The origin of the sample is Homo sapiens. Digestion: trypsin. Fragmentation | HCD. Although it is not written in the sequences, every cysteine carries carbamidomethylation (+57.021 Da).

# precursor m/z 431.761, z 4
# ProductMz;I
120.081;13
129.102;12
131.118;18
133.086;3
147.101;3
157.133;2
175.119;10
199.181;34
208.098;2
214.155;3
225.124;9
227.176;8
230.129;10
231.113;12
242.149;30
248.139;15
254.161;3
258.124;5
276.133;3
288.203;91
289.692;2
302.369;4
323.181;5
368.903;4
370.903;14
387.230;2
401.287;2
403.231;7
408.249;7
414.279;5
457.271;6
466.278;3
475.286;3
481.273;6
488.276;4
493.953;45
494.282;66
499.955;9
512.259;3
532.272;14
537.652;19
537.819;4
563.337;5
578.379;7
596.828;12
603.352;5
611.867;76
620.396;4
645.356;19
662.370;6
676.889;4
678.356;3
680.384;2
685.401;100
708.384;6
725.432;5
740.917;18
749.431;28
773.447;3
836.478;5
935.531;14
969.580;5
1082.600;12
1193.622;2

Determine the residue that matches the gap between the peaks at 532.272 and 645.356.
Gap of 113.084 observed, consistent with residue mass 113.084 for leucine or isoleucine (L/I).

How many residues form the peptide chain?
The peptide has 14 residues.

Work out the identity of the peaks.
120.081,imm F
175.119,y1
199.181,a2
214.155,LQ-CO internal
227.176,b2
242.149,LQ internal
248.139,QF-CO internal
254.161,PR internal
258.124,y4-NH3^2
276.133,QF internal
288.203,y2
323.181,y5^2
387.230,y6^2
403.231,y3
408.249,y10^3
457.271,y11^3
499.955,y12^3
532.272,y4
537.652,y13^3
563.337,y9^2
578.379,PRPVK internal
603.352,y10-NH3^2
611.867,y10^2
645.356,y5
676.889,y11-NH3^2
685.401,y11^2
740.917,y12-NH3^2
749.431,y12^2
773.447,y6
969.580,y8

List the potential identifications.
ILQFPRPVKLEDLR
Match probability: 99%
Alternative assignments: none close